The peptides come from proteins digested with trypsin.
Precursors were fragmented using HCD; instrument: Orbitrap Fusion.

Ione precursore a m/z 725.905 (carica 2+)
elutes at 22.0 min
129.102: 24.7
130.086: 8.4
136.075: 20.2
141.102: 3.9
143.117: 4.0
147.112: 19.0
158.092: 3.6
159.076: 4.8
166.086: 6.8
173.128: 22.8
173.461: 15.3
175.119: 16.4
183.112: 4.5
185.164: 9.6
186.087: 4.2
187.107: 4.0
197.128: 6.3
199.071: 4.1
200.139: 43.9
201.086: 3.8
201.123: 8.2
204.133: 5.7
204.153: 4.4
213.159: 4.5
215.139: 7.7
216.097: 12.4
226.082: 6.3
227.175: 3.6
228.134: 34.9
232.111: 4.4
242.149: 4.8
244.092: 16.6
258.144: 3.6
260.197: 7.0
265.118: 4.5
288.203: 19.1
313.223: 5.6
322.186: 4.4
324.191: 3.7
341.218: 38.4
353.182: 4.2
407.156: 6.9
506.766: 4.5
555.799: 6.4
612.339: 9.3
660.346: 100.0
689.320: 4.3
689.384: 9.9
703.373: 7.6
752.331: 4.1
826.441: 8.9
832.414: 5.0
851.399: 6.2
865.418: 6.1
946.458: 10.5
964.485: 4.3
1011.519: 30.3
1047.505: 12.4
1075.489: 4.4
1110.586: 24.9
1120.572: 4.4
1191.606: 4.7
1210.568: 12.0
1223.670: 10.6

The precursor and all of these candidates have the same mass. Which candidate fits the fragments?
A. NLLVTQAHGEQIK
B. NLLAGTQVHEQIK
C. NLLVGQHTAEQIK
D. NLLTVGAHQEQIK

Best fit: C

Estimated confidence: confident, 99%
Annotation: 129.102 = y1-H2O+ | 130.086 = y1-NH3+ | 147.112 = y1+ | 200.139 = a2+ | 228.134 = b2+ | 260.197 = y2+ | 313.223 = a3+ | 324.191 = b3-NH3+ | 341.218 = b3+ | 555.799 = y10++ | 612.339 = y11++ | 689.384 = y6+ | 826.441 = y7+ | 1011.519 = y9+ | 1110.586 = y10+ | 1191.606 = b11+ | 1223.670 = y11+